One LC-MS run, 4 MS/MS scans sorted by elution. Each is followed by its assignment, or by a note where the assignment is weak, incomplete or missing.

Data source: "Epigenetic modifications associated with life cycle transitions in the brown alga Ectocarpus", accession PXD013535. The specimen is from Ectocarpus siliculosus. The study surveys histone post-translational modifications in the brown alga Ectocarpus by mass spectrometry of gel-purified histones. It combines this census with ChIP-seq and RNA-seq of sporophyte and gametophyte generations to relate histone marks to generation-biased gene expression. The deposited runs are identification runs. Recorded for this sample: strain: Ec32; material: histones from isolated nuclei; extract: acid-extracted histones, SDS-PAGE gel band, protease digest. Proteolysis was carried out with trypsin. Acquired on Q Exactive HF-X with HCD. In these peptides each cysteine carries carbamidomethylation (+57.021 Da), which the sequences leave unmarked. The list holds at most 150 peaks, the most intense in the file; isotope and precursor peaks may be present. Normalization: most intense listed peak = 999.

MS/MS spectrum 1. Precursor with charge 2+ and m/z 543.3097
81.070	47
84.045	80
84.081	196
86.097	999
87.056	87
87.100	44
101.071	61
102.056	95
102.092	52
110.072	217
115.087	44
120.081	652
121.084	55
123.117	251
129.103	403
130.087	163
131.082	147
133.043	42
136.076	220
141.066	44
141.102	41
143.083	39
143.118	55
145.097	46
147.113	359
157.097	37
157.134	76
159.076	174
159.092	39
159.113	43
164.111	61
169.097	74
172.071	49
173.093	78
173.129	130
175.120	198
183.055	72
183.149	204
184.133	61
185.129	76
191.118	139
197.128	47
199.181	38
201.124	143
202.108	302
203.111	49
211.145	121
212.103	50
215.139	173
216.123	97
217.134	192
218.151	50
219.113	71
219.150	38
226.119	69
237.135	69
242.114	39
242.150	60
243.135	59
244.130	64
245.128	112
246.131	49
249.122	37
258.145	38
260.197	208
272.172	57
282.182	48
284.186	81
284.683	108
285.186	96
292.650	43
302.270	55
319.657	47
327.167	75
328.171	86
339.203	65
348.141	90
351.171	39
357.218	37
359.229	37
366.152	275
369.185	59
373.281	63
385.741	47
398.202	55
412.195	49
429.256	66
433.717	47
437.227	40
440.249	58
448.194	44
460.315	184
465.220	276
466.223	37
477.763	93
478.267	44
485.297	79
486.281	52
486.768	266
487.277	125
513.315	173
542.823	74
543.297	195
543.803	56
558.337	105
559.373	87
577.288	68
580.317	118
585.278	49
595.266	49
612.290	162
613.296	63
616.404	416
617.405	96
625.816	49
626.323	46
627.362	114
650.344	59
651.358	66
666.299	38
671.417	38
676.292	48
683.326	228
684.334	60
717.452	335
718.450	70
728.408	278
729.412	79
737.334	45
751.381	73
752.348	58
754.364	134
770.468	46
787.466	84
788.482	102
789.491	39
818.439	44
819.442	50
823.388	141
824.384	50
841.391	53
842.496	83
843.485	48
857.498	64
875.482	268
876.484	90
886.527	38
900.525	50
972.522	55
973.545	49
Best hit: LPFTNPQIR
Conf.: fairly high, 85%
Error: +1.8 ppm; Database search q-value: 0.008
Assignments:
imm. Q-NH3: 84.045
imm. L/I: 86.097
imm. N: 87.056
imm. L/I 13C: 87.100
imm. Q: 101.071
imm. F: 120.081
imm. F 13C: 121.084
y1: 175.120
a2: 183.149
b2: 211.145
internal PQI: 339.203
y8-H2O^2+: 477.763
y8-H2O^2+ 13C: 478.267
y8^2+: 486.768
y4: 513.315
y5: 627.362
y6: 728.408
y6 13C: 729.412
y7: 875.482
y7 13C: 876.484
y8: 972.522

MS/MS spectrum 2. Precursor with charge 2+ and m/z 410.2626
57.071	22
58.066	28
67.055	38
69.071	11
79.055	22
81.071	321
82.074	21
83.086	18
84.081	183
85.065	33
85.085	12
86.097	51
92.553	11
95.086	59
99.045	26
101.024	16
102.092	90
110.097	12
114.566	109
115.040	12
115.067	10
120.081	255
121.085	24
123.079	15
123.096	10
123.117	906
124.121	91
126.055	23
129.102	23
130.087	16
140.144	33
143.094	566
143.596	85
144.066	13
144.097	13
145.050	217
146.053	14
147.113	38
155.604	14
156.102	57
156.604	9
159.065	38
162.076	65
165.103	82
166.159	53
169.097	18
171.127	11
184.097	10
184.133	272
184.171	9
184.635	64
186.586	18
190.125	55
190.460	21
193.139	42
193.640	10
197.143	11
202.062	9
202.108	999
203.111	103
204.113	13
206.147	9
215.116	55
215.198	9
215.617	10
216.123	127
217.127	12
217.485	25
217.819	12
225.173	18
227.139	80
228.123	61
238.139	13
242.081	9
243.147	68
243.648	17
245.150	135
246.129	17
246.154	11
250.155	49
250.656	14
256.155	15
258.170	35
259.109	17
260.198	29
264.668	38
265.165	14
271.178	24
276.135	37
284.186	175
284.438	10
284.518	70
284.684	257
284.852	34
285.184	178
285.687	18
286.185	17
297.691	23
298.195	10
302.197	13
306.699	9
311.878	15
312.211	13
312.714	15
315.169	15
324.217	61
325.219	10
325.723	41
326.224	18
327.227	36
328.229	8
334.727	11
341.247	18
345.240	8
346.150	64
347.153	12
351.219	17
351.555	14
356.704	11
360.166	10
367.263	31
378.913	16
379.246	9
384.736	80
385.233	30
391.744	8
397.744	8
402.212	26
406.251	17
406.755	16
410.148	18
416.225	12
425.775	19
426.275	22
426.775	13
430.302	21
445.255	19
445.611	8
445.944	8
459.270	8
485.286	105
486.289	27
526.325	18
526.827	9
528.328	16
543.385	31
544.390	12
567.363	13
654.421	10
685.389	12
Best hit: no confident match

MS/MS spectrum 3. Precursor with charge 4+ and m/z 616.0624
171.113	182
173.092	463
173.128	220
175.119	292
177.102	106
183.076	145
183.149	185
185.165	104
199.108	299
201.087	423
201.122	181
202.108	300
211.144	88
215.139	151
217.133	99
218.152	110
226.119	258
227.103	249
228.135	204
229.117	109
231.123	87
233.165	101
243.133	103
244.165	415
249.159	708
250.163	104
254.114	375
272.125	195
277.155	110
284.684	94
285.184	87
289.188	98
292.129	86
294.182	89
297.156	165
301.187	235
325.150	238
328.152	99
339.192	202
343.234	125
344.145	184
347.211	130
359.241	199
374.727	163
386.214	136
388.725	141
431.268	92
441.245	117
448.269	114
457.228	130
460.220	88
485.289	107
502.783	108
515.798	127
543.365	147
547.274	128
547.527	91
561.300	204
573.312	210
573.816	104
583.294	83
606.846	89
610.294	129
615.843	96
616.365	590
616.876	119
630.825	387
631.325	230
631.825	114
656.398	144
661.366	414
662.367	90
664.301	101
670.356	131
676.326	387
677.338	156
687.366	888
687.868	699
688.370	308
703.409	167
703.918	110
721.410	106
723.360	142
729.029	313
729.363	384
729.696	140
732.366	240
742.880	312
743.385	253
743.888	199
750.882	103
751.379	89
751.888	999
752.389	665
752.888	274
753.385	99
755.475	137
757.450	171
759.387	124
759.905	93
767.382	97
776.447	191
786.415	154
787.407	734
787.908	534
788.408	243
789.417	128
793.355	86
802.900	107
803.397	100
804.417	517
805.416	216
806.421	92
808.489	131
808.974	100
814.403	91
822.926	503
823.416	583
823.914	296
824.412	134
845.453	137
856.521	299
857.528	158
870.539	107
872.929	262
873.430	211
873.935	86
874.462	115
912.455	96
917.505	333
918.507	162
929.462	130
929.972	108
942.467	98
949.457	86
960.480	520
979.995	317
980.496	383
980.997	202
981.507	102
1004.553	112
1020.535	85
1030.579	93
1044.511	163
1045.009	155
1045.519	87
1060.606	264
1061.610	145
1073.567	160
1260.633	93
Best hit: YIPETLVEAHRELEEAYEAAK
Conf.: low, 60%
Assignments:
y2-NH3: 201.122
y2: 218.152
a2: 249.159
a2 13C: 250.163
b2: 277.155
y3: 289.188
y12^2+: 723.360
y19^3+: 729.029
y19^3+ 13C: 729.363
y19^3+ 13C2: 729.696
y14-H2O^2+: 814.403
y15^2+: 872.929
y15^2+ 13C: 873.430
y15^2+ 13C2: 873.935
y16^2+: 929.462
y16^2+ 13C: 929.972
y17^2+: 979.995
y17^2+ 13C: 980.496
y17^2+ 13C2: 980.997
y17^2+ 13C3: 981.507
y18^2+: 1044.511
y18^2+ 13C: 1045.009
y18^2+ 13C2: 1045.519

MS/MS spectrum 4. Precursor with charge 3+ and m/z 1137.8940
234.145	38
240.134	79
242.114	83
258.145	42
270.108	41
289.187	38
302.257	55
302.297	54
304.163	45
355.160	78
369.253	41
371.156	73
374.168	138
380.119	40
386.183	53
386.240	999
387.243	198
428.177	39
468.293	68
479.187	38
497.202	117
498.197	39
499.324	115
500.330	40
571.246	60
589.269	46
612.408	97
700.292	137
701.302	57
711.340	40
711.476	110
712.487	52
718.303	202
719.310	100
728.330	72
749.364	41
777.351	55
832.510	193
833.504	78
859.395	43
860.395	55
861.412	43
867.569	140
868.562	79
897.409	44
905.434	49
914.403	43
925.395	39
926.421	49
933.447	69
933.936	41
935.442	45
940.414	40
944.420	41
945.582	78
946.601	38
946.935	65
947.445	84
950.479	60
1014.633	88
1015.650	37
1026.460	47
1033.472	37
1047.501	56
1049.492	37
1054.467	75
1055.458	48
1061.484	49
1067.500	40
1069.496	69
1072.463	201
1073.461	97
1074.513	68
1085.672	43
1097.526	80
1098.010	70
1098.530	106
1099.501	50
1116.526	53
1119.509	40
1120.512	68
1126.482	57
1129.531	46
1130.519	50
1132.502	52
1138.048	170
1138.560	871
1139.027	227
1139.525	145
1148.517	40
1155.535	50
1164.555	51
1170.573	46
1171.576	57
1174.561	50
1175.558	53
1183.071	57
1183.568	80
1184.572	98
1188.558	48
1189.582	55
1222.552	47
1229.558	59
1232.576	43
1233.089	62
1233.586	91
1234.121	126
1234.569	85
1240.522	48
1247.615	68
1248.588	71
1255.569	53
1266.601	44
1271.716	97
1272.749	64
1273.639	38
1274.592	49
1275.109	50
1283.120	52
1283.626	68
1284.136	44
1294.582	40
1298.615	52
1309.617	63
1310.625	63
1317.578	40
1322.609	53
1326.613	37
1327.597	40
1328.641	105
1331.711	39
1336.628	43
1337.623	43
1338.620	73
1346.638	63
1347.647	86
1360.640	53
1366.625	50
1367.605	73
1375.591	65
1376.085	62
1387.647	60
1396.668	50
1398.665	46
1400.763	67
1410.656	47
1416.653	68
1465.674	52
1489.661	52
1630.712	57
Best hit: EAGSPFEPEQPAGSVFM[Oxidation]AYEGEAFGVVLIPAAK
Conf.: fairly high, 90%
Error: +6.5 ppm; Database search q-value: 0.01
Assignments:
internal PAA: 240.134
internal GSP: 242.114
y3: 289.187
internal FGV: 304.163
internal PEQ: 355.160
internal PFE: 374.168
y4: 386.240
y4 13C: 387.243
y5: 499.324
y5 13C: 500.330
b6-H2O: 571.246
y6: 612.408
b7-H2O: 700.292
y7: 711.476
b7: 718.303
b7 13C: 719.310
internal PFEPEQ: 728.330
y9: 867.569
y10: 1014.633
b10: 1072.463
b10 13C: 1073.461
y11: 1085.672
y14: 1400.763
b15-H2O: 1465.674